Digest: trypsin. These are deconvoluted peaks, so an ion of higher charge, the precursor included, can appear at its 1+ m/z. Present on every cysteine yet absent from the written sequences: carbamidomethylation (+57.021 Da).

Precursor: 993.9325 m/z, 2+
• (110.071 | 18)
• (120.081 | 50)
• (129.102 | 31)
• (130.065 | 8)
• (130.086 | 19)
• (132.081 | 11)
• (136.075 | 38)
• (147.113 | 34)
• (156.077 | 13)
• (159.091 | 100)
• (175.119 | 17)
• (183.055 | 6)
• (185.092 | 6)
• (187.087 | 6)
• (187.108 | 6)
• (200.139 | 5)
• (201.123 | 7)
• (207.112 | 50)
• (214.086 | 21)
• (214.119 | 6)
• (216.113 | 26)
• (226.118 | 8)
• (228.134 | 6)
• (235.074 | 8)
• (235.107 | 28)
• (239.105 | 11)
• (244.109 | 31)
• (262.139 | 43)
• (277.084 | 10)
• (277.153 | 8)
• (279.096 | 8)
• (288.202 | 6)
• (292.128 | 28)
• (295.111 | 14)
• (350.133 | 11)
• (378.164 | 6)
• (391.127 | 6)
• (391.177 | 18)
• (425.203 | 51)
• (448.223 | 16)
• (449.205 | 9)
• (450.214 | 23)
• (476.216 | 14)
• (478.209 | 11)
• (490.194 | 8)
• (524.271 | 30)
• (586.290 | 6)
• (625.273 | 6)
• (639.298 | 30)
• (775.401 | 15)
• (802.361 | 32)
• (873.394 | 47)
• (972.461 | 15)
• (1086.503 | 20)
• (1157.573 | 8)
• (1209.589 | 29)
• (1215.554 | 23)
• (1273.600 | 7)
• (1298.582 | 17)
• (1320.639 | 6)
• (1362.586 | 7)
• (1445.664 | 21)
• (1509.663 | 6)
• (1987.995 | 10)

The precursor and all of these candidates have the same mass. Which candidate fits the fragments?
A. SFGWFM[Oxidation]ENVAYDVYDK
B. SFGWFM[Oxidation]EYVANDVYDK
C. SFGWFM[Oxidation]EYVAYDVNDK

The answer is A.

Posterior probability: 99%
Peaks accounted for: 120.081 (Imm-F), 129.102 (y1-H2O), 130.086 (y1-NH3), 136.075 (Imm-Y), 147.113 (y1), 159.091 (Imm-W), 207.112 (a2), 214.119 (int(NV)), 216.113 (int(GW-CO)), 235.107 (b2), 244.109 (int(GW)), 262.139 (y2), 277.084 (int(M[Oxidation]E)), 279.096 (int(YD)), 292.128 (b3), 295.111 (int(FM[Oxidation])), 350.133 (int(AYD)), 378.164 (int(YDV)), 391.127 (int(M[Oxidation]EN)), 391.177 (int(FGW)), 425.203 (y3), 449.205 (int(VAYD)), 450.214 (a4), 478.209 (b4), 490.194 (int(M[Oxidation]ENV)), 524.271 (y4), 625.273 (b5), 639.298 (y5), 802.361 (y6), 873.394 (y7), 972.461 (y8), 1086.503 (y9), 1215.554 (y10), 1298.582 (y11-CH4SO), 1362.586 (y11), 1445.664 (y12-CH4SO), 1509.663 (y12)